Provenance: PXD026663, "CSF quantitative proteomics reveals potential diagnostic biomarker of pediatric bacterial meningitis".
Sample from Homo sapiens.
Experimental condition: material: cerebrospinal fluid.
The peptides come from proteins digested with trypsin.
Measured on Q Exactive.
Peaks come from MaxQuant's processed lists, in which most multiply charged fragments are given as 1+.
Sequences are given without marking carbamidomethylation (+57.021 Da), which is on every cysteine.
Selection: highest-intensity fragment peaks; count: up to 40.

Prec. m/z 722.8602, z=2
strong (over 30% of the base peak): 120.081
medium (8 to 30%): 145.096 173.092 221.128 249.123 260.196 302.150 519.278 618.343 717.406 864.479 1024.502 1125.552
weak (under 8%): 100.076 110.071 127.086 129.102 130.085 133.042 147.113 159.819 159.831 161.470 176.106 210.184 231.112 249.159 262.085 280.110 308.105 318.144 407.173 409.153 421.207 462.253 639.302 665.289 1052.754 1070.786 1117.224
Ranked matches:
#1 ATFTCFVVGSDLK: secure, 99%
Modified residues: only the fixed ones
Molecular formula: C65H101N15O20S
Error: -0.7 ppm
Intensity explained: 87%
Bonds covered: 10 of 12
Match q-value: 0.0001
Precursor neutral mass: 1443.706 Da
Ions assigned: y1 = 147.113, y2 = 260.196, y4 = 462.253, y5 = 519.278, y6 = 618.343, y7 = 717.406, y8 = 864.479, y9 = 1024.502, y10 = 1125.552, b2 = 173.092, b4 = 421.207, y1-H2O = 129.102, y1-NH3 = 130.085, b3-H2O = 302.150, a2 = 145.096, internal-TF-CO = 221.128, internal-TF-H2O = 231.112, internal-TF = 249.123, internal-TC = 262.085, internal-CF-CO = 280.110, internal-CF = 308.105, internal-CFV = 407.173, internal-FTC = 409.153, imm(F) = 120.081, imm(C(cam)) = 133.042